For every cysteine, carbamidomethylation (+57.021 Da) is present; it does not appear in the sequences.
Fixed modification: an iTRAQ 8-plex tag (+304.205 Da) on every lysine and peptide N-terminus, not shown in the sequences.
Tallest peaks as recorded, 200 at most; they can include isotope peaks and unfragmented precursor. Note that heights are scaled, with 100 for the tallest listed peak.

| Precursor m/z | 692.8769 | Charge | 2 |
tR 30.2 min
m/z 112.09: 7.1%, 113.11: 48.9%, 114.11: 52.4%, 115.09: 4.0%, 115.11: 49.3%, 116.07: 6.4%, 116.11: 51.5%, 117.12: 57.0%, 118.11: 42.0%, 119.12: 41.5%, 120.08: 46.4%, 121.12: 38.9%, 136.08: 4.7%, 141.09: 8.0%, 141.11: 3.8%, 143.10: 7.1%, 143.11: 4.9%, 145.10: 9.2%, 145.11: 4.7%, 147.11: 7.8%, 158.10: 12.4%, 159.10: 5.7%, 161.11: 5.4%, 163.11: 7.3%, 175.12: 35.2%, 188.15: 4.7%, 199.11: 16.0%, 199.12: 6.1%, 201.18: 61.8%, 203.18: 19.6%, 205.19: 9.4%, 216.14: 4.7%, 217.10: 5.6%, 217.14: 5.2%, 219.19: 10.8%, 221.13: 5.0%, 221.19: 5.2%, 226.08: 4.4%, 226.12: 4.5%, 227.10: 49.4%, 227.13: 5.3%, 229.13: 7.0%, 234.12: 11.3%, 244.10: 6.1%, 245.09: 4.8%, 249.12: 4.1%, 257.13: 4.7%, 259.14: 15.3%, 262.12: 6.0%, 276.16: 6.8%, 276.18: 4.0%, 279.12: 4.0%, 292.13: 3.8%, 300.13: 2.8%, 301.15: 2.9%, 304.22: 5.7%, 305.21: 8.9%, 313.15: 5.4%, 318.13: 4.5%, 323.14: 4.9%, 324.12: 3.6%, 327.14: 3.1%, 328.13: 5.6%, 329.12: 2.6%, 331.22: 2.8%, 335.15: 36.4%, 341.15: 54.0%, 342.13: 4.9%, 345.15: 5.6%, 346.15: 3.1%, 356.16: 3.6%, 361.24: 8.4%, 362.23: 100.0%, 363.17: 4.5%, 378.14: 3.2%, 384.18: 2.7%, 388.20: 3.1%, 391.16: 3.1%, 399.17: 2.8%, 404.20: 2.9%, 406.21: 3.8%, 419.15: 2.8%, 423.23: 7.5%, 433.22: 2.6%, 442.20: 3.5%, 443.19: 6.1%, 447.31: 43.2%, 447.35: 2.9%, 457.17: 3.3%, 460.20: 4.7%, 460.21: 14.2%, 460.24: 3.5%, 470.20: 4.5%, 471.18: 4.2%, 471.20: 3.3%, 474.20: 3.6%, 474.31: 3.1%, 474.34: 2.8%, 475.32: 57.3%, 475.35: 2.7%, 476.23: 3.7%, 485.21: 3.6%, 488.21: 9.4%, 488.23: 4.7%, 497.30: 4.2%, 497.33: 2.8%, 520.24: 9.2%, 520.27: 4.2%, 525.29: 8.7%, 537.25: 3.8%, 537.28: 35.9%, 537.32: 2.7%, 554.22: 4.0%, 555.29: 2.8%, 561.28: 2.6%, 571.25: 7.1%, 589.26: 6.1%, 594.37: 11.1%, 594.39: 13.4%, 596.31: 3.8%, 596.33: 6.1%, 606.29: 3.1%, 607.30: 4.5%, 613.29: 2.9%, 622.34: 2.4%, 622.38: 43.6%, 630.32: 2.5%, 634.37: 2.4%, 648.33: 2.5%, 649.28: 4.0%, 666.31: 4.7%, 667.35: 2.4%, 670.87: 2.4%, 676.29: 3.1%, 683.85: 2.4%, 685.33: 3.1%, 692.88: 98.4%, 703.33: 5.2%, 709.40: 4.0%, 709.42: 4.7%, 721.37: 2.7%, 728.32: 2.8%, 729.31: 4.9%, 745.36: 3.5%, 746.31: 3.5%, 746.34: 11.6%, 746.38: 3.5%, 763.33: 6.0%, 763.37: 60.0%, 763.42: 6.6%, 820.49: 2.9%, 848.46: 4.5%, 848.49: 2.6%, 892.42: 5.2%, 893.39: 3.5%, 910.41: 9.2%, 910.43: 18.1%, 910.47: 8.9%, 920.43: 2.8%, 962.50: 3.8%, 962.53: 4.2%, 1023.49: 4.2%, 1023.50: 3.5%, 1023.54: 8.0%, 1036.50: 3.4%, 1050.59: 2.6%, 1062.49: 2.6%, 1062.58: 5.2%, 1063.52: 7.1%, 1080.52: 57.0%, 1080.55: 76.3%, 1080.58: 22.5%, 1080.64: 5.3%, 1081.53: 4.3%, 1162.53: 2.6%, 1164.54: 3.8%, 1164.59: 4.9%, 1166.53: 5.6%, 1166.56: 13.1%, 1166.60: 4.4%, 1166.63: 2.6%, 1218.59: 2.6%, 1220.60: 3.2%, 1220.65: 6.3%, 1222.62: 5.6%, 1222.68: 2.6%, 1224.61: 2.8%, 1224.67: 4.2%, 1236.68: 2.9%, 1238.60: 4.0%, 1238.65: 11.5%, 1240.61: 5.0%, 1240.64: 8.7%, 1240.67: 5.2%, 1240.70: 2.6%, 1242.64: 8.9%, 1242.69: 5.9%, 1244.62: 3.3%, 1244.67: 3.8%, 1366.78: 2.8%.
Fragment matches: y1 at 175.12; y2 at 276.16; y3 at 423.23; y4 at 537.28; y5 at 666.31; y6 at 763.37; y7 at 910.43; y8 at 1023.54; b1 at 362.23; b2 at 475.32; b3 at 622.38; b5 at 848.49; b6 at 962.53; y1-NH3 at 158.10; y2-NH3 at 259.14; y3-NH3 at 406.21; y4-NH3 at 520.24; y5-NH3 at 649.28; y6-H2O at 745.36; y6-NH3 at 746.34; y7-H2O at 892.42; a2 at 447.31; a3 at 594.39; precursor^2+ at 692.88; internal PEN at 341.15; internal NFT-H2O at 345.15; internal NFT at 363.17; internal ENF at 391.16; internal FPEN at 488.21; imm R-NH3 at 112.09; reporter at 113.11; reporter at 114.11; reporter at 115.11; reporter at 116.11; reporter at 117.12; reporter at 118.11; reporter at 119.12; reporter at 121.12
Likeliest peptide: GLFPENFTR 0.99
Monoisotopic mass: 1383.7454 Da; Error: -4.4 ppm; Intensity explained: 49%; Bonds covered: 8 of 8; Protein: Amphiphysin (Amph, O08838); Protein's organism: Rattus norvegicus; Residues the ladder does not order: none

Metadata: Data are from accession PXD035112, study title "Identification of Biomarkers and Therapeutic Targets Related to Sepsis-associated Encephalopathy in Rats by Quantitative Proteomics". This one is from Rattus norvegicus. Experimental condition: strain: Sprague-Dawley; material: whole brain tissue; time: 24 h after surgery; mixed groups: cecal ligation and puncture sepsis and sham surgery. The protein sample was treated with trypsin for digestion. Acquired on TripleTOF 5600.